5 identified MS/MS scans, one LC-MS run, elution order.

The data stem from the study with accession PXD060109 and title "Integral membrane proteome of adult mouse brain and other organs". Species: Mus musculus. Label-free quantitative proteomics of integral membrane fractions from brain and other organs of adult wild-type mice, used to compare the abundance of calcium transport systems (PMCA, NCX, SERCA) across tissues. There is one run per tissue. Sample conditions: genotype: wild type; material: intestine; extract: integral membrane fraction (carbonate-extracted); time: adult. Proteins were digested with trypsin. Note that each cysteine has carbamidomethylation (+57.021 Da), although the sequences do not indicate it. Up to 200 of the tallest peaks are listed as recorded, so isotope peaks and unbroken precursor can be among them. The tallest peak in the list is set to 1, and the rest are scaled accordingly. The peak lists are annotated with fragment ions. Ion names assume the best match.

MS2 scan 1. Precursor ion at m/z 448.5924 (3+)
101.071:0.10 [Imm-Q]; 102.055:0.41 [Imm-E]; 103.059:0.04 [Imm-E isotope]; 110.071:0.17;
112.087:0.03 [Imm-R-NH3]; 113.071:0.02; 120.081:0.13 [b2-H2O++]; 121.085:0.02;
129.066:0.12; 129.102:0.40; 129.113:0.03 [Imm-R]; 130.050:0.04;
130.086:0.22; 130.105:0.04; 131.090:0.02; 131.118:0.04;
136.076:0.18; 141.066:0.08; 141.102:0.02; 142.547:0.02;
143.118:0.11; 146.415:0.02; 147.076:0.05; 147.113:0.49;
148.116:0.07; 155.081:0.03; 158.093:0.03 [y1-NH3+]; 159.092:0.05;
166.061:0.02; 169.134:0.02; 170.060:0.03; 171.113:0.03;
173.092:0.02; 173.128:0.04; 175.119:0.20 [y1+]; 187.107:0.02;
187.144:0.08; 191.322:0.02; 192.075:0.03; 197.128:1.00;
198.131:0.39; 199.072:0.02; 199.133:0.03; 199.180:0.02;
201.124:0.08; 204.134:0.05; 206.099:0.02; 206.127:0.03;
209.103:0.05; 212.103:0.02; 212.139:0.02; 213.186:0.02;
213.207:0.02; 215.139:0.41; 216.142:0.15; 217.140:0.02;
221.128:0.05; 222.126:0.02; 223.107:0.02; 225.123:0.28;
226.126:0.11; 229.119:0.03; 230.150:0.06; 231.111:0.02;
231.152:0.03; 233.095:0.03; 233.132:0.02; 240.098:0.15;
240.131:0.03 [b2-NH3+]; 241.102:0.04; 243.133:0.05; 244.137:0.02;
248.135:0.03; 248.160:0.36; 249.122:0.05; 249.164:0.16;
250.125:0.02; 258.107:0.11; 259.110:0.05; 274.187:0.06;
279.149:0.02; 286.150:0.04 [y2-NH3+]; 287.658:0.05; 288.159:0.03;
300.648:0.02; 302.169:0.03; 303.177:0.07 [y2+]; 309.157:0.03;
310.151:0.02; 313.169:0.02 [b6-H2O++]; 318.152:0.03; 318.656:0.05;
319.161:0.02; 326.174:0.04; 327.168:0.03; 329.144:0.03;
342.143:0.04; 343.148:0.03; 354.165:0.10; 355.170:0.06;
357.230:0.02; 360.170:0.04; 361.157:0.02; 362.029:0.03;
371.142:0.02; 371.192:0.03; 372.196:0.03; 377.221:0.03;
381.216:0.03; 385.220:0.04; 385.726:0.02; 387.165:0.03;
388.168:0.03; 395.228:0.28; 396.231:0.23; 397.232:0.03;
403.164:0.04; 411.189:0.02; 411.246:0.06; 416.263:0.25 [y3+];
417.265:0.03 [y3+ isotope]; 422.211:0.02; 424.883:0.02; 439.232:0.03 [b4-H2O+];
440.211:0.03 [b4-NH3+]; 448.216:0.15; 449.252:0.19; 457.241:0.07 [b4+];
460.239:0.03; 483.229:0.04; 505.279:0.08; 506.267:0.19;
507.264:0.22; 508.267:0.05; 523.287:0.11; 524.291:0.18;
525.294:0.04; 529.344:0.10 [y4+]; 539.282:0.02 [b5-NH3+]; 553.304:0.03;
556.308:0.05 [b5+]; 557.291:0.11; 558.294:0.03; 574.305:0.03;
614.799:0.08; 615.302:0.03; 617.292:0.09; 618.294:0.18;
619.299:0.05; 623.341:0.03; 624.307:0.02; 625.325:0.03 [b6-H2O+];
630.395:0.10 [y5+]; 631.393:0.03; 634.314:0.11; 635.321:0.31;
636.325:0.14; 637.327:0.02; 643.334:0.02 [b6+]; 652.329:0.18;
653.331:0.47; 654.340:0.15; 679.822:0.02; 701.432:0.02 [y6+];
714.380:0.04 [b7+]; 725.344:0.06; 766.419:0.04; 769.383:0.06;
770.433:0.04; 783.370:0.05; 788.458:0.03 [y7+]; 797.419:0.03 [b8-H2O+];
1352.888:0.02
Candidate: KQEAVSATIIQR
Confidence in the match: 90%
PTMs: none
Intensity explained: 14%

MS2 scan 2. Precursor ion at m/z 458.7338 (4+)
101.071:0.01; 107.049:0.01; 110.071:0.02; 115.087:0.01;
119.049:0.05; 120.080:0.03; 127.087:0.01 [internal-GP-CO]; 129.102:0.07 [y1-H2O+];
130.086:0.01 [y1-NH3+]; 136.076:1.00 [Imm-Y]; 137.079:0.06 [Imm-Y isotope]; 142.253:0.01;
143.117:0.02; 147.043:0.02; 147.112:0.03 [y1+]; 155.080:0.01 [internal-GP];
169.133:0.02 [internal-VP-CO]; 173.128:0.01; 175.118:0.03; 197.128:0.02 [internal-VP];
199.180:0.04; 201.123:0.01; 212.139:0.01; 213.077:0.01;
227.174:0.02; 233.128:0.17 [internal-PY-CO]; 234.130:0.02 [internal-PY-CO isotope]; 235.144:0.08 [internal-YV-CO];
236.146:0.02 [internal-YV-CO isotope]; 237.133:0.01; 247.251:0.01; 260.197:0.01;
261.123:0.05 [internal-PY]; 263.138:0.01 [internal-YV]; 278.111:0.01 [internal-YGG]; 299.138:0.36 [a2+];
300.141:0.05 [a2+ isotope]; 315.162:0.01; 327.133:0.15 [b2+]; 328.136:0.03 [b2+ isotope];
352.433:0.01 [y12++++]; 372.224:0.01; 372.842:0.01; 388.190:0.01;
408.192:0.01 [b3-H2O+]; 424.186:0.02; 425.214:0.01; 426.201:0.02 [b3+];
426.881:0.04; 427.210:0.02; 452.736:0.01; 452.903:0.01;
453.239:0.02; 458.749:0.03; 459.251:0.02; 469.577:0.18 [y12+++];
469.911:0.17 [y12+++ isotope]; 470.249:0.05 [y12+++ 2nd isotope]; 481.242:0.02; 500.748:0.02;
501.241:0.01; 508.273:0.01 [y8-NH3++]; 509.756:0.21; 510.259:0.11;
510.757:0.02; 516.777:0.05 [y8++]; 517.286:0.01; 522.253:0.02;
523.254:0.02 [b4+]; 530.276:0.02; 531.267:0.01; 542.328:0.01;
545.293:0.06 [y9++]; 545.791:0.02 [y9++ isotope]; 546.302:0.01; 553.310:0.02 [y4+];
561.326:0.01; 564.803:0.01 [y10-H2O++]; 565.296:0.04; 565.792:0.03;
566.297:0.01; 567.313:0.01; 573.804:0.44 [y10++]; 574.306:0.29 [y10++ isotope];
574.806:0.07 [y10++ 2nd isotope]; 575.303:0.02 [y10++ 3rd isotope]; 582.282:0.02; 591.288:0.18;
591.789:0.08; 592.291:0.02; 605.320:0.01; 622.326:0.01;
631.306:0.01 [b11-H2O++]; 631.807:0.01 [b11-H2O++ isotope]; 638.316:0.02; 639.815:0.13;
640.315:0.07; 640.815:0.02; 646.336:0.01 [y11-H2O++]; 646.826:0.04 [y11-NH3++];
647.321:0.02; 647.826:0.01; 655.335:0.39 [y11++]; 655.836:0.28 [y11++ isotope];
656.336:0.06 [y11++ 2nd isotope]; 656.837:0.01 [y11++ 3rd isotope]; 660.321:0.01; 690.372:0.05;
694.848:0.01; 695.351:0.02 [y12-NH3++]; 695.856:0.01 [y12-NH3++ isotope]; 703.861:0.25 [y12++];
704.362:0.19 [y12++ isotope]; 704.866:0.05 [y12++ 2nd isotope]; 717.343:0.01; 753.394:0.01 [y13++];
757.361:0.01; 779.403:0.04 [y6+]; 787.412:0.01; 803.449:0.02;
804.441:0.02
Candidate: YYVPYGGPRPESYRK
Confidence in the match: 99%
PTMs: none
Intensity explained: 73%

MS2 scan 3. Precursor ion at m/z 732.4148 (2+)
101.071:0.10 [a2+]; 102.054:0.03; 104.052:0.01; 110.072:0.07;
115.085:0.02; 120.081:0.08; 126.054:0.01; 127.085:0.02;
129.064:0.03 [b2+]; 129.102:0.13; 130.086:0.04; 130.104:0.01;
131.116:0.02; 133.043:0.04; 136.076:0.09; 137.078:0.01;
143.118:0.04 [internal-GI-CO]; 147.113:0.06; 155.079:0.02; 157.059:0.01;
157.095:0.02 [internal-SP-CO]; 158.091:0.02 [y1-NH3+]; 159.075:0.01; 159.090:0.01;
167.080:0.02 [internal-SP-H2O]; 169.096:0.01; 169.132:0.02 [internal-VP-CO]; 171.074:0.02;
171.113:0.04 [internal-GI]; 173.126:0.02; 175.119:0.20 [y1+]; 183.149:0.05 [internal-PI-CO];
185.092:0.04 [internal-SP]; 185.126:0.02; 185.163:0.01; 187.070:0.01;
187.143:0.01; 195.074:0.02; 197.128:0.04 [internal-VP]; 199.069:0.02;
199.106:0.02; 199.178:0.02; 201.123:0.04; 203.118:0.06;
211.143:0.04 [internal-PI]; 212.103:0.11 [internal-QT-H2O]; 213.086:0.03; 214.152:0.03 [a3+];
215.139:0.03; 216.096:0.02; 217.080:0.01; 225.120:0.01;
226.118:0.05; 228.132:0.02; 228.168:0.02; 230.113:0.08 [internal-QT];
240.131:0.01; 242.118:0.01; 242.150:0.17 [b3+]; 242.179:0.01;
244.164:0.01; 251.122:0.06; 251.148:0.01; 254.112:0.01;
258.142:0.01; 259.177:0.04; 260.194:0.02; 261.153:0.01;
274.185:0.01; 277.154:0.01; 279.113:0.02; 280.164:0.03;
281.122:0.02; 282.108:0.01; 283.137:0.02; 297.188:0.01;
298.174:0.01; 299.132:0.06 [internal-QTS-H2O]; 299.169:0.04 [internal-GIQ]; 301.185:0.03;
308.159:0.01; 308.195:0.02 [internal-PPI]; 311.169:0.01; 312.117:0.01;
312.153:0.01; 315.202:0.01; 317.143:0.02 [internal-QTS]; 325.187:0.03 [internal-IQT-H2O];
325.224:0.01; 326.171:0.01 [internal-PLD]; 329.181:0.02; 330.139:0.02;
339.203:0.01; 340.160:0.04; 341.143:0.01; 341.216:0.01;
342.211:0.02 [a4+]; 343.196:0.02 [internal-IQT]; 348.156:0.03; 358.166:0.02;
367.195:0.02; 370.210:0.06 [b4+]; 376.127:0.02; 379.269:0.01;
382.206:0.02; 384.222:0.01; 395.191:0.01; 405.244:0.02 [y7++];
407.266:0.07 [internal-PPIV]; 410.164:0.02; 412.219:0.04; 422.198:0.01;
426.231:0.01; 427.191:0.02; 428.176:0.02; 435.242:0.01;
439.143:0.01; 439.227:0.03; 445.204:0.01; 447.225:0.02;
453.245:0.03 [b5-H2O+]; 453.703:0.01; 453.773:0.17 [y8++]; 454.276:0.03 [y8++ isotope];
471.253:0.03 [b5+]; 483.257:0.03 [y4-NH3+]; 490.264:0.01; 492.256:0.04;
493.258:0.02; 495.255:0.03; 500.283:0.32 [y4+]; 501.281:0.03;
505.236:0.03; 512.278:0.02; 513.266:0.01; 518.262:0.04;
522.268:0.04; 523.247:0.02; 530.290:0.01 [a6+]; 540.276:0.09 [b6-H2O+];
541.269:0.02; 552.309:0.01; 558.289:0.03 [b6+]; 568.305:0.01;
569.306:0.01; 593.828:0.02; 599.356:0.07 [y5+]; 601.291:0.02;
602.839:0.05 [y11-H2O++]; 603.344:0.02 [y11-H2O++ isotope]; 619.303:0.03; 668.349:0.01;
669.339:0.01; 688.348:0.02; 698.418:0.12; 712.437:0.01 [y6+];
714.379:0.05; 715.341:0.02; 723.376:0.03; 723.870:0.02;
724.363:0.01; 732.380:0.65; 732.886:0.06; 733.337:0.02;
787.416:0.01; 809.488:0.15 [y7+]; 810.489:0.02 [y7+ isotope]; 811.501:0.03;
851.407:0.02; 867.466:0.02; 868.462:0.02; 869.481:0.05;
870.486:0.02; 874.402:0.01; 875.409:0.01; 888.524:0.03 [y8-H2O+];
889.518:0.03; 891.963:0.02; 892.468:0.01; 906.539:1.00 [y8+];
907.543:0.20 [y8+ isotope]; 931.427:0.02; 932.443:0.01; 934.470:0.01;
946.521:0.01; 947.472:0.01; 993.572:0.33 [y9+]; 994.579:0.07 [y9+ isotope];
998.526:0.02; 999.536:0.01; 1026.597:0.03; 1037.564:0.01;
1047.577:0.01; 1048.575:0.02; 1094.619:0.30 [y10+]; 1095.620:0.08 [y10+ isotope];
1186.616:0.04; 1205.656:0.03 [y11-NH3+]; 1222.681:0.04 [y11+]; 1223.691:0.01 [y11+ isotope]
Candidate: AGIQTSPPIVPLDR
Confidence in the match: 99%
PTMs: none
Intensity explained: 53%
Another precursor seems to contribute: FMCSQLPNQVLK/2 at m/z 732.87, with y1+ at 147.113, y2+ at 260.194, b2+ at 279.113, b3+ at 439.143, y6+ at 698.418, y7+ at 811.501, y9+ at 1026.597, y10+ at 1186.616

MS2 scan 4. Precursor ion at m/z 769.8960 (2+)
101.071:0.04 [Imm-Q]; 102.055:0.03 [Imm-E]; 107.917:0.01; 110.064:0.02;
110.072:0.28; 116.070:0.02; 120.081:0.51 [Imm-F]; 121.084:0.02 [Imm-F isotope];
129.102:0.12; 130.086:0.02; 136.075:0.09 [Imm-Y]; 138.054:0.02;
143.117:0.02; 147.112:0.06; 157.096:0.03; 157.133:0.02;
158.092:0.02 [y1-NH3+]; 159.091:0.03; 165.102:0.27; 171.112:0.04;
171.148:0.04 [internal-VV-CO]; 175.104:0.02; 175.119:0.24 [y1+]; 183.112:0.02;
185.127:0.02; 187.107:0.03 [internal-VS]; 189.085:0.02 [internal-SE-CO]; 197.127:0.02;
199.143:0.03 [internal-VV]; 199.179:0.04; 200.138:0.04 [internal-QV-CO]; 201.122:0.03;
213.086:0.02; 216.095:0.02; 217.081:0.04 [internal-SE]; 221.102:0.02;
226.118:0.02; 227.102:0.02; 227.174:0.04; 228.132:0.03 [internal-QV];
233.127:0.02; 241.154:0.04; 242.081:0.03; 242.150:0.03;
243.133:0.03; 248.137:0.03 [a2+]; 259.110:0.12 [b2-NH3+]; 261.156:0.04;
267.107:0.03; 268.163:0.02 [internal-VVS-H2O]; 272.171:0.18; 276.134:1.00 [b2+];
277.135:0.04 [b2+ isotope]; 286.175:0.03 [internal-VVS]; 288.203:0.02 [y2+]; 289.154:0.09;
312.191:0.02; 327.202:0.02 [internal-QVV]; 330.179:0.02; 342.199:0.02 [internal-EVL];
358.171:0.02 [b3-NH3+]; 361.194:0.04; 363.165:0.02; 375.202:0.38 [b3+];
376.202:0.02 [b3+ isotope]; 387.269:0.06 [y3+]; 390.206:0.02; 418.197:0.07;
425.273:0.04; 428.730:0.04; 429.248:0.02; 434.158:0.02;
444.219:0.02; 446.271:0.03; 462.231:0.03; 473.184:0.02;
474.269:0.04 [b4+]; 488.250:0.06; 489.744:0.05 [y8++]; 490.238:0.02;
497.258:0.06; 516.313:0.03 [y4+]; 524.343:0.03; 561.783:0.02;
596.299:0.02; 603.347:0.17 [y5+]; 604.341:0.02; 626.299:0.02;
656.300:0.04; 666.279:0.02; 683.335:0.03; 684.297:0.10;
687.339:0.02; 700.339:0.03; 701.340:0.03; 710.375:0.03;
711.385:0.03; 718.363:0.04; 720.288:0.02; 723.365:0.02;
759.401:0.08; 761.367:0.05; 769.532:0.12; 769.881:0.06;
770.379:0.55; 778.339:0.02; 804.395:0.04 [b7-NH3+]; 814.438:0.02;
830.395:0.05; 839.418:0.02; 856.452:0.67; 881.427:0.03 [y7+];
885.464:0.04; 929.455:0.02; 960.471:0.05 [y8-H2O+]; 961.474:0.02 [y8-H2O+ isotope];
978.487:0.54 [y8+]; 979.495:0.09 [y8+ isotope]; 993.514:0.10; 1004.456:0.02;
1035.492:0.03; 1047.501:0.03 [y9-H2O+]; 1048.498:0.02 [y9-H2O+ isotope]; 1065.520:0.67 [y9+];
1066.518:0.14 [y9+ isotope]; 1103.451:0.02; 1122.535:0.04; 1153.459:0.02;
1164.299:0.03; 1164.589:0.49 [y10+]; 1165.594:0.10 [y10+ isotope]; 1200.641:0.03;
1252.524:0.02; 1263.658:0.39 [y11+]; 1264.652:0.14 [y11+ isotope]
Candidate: FQVVSPYDSEVLR
Confidence in the match: 99%
PTMs: none
Intensity explained: 56%

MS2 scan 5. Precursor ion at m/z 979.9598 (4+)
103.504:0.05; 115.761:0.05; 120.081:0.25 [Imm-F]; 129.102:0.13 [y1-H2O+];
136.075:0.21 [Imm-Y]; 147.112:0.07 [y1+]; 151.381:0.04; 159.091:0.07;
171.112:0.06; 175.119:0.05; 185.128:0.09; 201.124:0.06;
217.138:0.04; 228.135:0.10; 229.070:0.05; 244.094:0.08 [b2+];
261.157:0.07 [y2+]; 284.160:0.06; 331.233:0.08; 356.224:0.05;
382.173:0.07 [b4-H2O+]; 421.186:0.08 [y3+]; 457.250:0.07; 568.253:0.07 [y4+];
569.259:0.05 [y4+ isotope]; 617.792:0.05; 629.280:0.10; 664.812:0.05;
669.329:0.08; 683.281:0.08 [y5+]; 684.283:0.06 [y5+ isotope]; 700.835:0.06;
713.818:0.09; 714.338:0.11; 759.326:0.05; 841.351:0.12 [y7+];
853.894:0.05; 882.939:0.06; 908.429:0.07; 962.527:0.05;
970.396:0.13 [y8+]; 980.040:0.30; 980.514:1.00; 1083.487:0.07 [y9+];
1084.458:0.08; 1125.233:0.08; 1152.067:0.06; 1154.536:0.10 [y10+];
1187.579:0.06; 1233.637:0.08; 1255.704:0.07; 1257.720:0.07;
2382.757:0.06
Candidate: ENVGYASTCNSVGQTAGYFLGNVLFLALESADFCNK
Confidence in the match: 90%
PTMs: only the fixed ones
Intensity explained: 31%